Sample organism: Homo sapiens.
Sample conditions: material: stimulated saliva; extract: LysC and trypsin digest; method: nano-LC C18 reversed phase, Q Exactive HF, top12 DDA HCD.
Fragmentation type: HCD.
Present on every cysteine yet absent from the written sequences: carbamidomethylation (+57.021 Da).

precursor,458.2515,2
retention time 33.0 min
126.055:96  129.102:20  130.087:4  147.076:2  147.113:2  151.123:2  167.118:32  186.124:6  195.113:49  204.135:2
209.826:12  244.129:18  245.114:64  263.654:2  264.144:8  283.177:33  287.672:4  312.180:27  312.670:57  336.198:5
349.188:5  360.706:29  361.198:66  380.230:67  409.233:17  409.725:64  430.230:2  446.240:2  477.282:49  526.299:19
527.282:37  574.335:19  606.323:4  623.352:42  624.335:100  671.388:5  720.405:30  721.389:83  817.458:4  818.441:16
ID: PPPPPSVPQ
Est. probability: 99%
Next best: none close
PTMs: none; Calculated monoisotopic mass: 914.4862 Da; Precursor error: +2.5 ppm; Share of listed intensity explained: 31%; Source protein: Histone-lysine N-methyltransferase NSD3 (NSD3, Q9BZ95); Protein's organism: Homo sapiens; Precursor neutral mass: 914.488 Da; Order not fixed by the main ion series: S6-V7
Peaks accounted for: 147.076 = y1, 167.118 = a2, 195.113 = b2, 244.129 = y2, 430.230 = y4, 527.282 = y5, 606.323 = y6-H2O, 624.335 = y6, 721.389 = y7, 818.441 = y8